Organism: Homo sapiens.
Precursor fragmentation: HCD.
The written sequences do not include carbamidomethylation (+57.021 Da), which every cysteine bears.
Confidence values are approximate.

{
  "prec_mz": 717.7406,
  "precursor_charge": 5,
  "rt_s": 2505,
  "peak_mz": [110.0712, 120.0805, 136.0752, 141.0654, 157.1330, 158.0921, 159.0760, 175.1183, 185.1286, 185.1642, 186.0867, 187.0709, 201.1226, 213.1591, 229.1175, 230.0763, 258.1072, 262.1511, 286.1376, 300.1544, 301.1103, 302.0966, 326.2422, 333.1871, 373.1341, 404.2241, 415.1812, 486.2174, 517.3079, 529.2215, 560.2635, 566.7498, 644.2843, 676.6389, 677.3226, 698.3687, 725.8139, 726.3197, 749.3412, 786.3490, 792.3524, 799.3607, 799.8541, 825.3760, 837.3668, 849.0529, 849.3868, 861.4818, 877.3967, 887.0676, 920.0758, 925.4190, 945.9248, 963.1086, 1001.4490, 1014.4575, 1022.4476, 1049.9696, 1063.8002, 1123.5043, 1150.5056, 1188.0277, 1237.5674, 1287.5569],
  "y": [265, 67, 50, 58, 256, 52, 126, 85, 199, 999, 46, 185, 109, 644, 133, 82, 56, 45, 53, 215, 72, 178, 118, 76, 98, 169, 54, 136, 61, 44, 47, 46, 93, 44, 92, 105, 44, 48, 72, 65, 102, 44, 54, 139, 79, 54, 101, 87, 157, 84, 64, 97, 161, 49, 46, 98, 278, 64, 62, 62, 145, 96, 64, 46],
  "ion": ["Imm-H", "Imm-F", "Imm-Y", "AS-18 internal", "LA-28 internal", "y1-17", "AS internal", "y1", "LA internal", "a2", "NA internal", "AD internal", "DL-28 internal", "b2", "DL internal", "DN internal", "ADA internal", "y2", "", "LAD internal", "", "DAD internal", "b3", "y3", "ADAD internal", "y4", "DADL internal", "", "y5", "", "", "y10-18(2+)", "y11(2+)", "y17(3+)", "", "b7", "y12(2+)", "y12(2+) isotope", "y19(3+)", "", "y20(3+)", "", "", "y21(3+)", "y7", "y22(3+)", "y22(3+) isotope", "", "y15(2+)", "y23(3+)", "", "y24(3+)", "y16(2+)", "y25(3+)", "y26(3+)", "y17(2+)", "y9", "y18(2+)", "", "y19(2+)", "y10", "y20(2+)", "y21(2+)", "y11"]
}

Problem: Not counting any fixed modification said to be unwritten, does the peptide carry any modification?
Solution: No.

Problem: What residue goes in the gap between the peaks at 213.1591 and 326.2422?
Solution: A residue mass of 113.0841, that of leucine or isoleucine (L/I), matches the observed gap of 113.0831.

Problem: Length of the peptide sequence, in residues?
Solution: Number of residues: 32.

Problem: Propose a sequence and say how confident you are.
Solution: IVLADADLDNAVEFAHHGVFYHQGQCCIAASR (0.99)